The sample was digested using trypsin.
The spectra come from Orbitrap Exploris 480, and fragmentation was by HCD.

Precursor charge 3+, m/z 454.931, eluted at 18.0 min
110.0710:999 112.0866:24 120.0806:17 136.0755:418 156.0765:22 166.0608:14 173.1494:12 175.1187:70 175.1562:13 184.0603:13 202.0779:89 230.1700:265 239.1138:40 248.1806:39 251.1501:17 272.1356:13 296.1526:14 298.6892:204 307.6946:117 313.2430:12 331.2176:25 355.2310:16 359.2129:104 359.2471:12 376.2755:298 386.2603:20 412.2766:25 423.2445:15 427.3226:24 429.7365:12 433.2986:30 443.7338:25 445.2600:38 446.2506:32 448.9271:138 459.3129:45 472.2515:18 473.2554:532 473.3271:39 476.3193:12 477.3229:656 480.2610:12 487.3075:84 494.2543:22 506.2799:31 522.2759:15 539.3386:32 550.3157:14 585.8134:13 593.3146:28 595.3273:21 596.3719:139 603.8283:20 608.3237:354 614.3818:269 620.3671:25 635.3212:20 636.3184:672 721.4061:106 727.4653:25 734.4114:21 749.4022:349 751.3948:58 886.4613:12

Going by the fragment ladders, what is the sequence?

Precursor m/z 454.931, charge 3+, neutral mass 1361.771 Da.

y ions read from the C-terminal end; the starting point is water plus a proton (19.018):
y1 376.2755: +357.2577 = K(+229.16)
y2 477.3229: +101.0474 = T
y3 614.3818: +137.0589 = H
y4 727.4653: +113.0835 = L/I
The whole peptide (MH+) lies 635.31 above the last y ion, matching a gap that this step does not resolve

For the b series, read from the N-terminus and start from a proton (1.007):
b1 359.2129: +358.2056 = E with the terminal +229.16
b2 473.2554: +114.0425 = N
b3 636.3184: +163.0630 = Y
b4 749.4022: +113.0838 = L/I
b5 886.4613: +137.0591 = H
Taking water and the last b ion from MH+ leaves 458.31 = a gap, perhaps K(+229.16) + T

Matched to [+229.1629]-ENYLHTK[+229.1629], 1361.771 Da calc. The steps do not tell L from I, so the letters chosen there are not shown by the ladders.

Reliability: very high
What each peak is:
  110.0710 Imm-H
  136.0755 Imm-Y
  230.1700 whole tag
  239.1138 int. HT
  251.1501 int. LH
  298.6892 y3-H2O²⁺
  307.6946 y3²⁺
  331.2176 a1
  355.2310 y4-H2O²⁺
  359.2129 b1
  359.2471 y1-NH3
  376.2755 y1
  443.7338 b5²⁺
  445.2600 a2
  448.9271 parent-H2O³⁺
  459.3129 y2-H2O
  473.2554 b2
  477.3229 y2
  494.2543 b6²⁺
  596.3719 y3-H2O
  608.3237 a3
  614.3818 y3
  636.3184 b3
  721.4061 a4
  727.4653 y4
  749.4022 b4
  886.4613 b5